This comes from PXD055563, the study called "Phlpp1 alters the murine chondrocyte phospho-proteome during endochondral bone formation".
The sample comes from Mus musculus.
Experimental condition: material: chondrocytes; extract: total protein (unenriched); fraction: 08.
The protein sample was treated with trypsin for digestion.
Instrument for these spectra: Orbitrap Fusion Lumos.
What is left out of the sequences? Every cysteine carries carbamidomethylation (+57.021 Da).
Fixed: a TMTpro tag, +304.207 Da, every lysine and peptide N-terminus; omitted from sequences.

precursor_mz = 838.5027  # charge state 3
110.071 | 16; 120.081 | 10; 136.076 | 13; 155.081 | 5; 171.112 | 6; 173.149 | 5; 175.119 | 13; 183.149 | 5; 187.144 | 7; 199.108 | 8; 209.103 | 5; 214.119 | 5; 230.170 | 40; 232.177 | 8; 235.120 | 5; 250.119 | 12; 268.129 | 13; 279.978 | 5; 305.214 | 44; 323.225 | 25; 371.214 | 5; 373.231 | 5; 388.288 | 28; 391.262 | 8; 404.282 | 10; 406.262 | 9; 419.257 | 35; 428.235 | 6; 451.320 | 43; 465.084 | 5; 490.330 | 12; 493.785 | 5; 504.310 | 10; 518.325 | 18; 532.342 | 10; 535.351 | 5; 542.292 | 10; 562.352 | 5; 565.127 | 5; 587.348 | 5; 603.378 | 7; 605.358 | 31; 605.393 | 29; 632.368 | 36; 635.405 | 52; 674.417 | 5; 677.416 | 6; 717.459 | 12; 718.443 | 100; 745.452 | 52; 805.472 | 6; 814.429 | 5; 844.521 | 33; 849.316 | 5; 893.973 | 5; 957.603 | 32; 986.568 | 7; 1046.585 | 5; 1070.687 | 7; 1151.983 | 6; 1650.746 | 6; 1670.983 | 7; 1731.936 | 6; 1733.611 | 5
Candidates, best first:
1. NVNLVLLCSEKPSK: confident, 99%
Formula: C93[13C]21H196N22[15N]6O31S
Calculated mass: 2512.4869 Da
Error: -0.2 ppm
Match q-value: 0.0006
Protein: Zinc finger RNA-binding protein (Zfr, O88532)
Taxon: Mus musculus
Order taken from the database: C8-K11, P12-S13
What each peak is:
* 635.41 = y3
* 745.45 = b4
* 305.21 = tag ion
* 451.32 = y1
* 632.37 = b3
* 419.26 = b1
* 844.52 = b5
* 957.60 = b6
* 518.33 = b2
* 490.33 = a2
* 717.46 = a4
* 391.26 = a1
* 1070.69 = b7